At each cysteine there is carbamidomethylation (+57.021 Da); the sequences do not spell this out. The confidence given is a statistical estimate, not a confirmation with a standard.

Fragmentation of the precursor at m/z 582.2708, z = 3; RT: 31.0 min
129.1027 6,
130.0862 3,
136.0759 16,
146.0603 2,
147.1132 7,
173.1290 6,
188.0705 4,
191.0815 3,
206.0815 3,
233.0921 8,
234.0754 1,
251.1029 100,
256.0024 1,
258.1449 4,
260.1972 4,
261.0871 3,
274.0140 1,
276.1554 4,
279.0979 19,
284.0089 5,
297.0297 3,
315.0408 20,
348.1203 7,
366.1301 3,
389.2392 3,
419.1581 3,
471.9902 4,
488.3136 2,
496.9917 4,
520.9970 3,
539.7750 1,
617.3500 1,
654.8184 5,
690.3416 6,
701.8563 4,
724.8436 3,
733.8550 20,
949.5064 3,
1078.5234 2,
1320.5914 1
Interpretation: DYSATEEGM[Oxidation]KEVLEK
How sure: 99%
Molecular formula: C73H117N17O30S
Calculated monoisotopic mass: 1743.7873 Da
Matched intensity: 75%
Backbone bonds with an ion: 10 of 14
Protein: Lariat debranching enzyme (DBR1, Q9UK59)
Residues: 316-330
Protein's organism: Homo sapiens
Precursor neutral mass: 1743.791 Da
Residues the ladder does not order: D1-Y2, T5-E6, G8-K10
Annotated peaks:
147.1132,y1
276.1554,y2
389.2392,y3
488.3136,y4
617.3500,y5
949.5064,y8
539.7750,y9(2+)
654.8184,y11(2+)
690.3416,y12(2+)
733.8550,y13(2+)
279.0979,b2
366.1301,b3
129.1027,y1-H2O
130.0862,y1-NH3
258.1449,y2-H2O
701.8563,y13-CH4SO(2+)
724.8436,y13-H2O(2+)
261.0871,b2-H2O
348.1203,b3-H2O
419.1581,b4-H2O
251.1029,a2
136.0759,imm(Y)

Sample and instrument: This sample is of Homo sapiens origin. The fragments were produced by HCD.